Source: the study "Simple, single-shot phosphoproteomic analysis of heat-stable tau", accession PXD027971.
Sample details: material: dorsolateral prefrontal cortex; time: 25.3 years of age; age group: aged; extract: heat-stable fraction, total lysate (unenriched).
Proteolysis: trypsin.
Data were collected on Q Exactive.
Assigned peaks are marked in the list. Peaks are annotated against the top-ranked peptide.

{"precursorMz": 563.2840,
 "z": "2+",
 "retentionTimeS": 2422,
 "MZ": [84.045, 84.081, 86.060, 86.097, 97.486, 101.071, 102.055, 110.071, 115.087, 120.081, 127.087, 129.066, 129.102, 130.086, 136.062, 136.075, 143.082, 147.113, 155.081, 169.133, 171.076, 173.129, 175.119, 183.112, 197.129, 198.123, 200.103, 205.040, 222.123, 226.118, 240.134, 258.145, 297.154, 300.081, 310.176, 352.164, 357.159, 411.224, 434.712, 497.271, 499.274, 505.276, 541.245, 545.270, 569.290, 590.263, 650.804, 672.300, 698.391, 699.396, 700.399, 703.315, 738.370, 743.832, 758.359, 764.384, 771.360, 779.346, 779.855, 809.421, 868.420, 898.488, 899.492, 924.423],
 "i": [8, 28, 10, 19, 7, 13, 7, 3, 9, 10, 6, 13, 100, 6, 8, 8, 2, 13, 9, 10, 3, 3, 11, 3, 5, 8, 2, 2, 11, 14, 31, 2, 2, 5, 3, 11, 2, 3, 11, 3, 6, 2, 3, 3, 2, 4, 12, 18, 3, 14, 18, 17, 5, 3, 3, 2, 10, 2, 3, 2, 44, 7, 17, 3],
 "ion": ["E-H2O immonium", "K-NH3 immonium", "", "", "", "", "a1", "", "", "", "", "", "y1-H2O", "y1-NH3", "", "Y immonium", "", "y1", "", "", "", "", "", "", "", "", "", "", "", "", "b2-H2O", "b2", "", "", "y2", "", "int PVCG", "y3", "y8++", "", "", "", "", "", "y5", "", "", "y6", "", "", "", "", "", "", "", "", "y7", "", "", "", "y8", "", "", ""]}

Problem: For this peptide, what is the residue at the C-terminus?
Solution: Lysine (K)

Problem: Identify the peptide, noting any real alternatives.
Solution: EKPVCGTTYK 99%

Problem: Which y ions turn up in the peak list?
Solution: y1, y2, y3, y5, y6, y7 and y8.

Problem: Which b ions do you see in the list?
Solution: b2.

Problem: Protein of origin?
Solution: Caprin-1 (Caprin1, Q5M9G3, Rattus norvegicus), residues 220 to 229; number of other genes with the same peptide: 3.